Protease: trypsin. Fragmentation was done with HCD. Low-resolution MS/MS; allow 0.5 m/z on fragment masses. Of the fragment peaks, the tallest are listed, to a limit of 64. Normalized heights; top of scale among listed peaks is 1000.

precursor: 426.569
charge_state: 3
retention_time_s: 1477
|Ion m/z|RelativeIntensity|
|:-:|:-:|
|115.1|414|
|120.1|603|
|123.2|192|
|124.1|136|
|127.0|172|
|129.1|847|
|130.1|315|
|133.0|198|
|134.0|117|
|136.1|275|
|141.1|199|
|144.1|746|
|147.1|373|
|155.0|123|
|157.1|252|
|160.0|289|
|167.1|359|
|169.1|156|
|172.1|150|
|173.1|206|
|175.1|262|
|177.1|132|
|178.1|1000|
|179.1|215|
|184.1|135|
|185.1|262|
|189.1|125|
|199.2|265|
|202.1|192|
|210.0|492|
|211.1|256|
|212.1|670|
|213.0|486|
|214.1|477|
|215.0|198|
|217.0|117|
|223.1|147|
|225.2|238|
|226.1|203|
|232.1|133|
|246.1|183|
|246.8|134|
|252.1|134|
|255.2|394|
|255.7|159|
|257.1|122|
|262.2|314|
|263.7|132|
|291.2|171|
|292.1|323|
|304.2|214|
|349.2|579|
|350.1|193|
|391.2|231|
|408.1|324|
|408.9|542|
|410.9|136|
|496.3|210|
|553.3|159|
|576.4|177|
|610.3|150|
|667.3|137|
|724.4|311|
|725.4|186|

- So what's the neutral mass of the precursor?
  The m/z less the proton mass (1.00728), all multiplied by 3, is 1276.685 Da.

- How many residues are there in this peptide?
  Length: 13 residues.

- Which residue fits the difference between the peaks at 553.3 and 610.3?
  The spacing of 57.0 matches glycine (G), whose residue mass is 57.0.

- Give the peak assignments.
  {"147.1": "y1", "262.2": "y2", "349.2": "y3", "496.3": "y4", "553.3": "y5", "610.3": "y6", "667.3": "y7", "724.4": "y8", "257.1": "b2", "129.1": "y1-H2O or b2 2+", "120.1": "imm F", "350.1": "y3 isotope"}

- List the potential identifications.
  KKPSIGGGGFSDK
ID confidence: 90%

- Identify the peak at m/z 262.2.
  m/z 262.2 corresponds to y2, i.e. the last 2 residues (DK), charge 1+.

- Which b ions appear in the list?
  b2.